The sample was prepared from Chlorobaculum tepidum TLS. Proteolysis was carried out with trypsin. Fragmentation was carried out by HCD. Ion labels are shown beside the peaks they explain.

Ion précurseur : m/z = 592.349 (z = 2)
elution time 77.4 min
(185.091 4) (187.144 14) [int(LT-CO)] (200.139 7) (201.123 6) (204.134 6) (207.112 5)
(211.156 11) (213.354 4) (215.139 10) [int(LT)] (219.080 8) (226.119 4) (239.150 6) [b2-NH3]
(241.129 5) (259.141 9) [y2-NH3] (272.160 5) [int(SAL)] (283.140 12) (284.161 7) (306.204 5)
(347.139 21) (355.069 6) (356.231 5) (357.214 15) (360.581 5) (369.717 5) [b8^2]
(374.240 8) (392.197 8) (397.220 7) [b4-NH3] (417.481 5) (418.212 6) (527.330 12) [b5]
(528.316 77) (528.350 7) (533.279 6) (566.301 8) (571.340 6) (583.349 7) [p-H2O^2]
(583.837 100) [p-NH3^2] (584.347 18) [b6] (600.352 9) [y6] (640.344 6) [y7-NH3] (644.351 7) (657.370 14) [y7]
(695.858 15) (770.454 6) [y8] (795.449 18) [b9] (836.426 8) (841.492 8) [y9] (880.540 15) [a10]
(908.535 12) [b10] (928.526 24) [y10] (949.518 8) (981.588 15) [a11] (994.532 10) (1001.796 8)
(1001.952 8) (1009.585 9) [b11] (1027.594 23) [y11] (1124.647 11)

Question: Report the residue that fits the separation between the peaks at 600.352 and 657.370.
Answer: They sit 57.018 apart, and that matches glycine (G) (residue mass 57.021).

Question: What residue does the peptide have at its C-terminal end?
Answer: Arginine, i.e. R.

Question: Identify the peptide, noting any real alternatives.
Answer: RVSALGPGGLTR - 0.99

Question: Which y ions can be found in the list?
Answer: y6, y7, y8, y9, y10 and y11.